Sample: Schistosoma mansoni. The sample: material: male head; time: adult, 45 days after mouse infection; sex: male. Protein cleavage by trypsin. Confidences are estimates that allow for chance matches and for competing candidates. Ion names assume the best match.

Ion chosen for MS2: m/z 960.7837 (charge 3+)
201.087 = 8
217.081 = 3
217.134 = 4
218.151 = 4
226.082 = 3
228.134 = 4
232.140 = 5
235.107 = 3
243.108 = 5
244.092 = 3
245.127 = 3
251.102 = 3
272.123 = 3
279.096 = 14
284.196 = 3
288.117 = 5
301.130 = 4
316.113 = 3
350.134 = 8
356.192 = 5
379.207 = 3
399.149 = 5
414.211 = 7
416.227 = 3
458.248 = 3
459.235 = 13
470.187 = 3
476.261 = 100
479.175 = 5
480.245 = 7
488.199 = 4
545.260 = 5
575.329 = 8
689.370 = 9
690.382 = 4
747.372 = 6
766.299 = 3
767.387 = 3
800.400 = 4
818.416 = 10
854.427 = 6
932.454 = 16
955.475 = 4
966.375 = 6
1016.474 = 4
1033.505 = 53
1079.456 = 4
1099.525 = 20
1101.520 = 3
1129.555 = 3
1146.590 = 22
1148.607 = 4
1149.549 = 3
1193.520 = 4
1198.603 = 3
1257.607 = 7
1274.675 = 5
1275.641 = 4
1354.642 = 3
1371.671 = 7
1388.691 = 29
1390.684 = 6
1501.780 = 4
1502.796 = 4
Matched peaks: y2 232.14, y3 379.21, y4 476.26, y5 575.33, y6 689.37, y7 818.42, y8 932.45, y9 1033.51, y10 1146.59, y12 1388.69, y13 1501.78, b2 279.10, b3 350.13, b4 479.18, b7 766.30, b9 966.38, b10 1079.46, y4-H2O 458.25, y4-NH3 459.24, y7-H2O 800.40, y9-NH3 1016.47, y10-NH3 1129.56, y11-NH3 1257.61, y12-NH3 1371.67, y20-NH3++ 1149.55, a2 251.10, int. AE 201.09, int. ES 217.08, int. PF-CO 217.13, int. NE-H2O 226.08, int. IN 228.13, int. NQ 243.11, int. NE 244.09, int. PF 245.13, int. AEA 272.12, int. AES 288.12, int. NW 301.13, int. DAE 316.11, int. LNQ 356.19, int. INW 414.21
Best hit: YDAESEAEAINWLNQLTNENVPFGR
Assignment confidence: 99%
PTMs: none; Monoisotopic mass: 2879.3362 Da; Precursor mass error: -2.4 ppm; Share of listed intensity explained: 78%; Bonds covered: 17 of 24; Residues whose order the peaks leave open: Y1-D2, S5-A7, E8-A9, N11-W12, N14-Q15, G24-R25